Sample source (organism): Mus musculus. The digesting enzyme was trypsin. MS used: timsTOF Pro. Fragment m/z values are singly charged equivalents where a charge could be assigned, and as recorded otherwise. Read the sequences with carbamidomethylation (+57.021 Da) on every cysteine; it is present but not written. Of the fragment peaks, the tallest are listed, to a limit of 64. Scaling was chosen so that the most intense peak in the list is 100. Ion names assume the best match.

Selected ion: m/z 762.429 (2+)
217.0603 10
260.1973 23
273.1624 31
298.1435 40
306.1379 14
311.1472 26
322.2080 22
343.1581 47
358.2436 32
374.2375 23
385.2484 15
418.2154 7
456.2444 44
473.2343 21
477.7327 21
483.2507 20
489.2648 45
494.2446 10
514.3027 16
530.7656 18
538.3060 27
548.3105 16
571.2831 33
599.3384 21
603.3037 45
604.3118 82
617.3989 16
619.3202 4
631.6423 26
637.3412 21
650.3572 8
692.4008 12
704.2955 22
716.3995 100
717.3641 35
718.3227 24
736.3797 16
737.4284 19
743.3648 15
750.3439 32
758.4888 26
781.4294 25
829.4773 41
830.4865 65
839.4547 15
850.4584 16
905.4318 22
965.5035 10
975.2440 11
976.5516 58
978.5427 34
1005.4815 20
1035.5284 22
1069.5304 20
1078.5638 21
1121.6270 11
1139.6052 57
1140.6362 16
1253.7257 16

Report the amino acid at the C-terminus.
Lysine [K].

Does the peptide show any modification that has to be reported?
None.

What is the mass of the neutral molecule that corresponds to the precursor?
The calculation (m/z − 1.00728) × 2 returns 1522.843 Da.

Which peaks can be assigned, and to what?
int. LND (343.1581); y3 (374.2375); b4 (385.2484); int. ILND (456.2444); y4 (489.2648); b5 (548.3105); y5 (603.3037); y6 (716.3995); y7 (829.4773); y8 (976.5516); y9 (1139.6052)

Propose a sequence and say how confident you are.
ASLLYFILNDLNK - 0.99

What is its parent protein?
Dynein axonemal heavy chain 17 (Dnah17, Q69Z23), residues 3642 to 3654.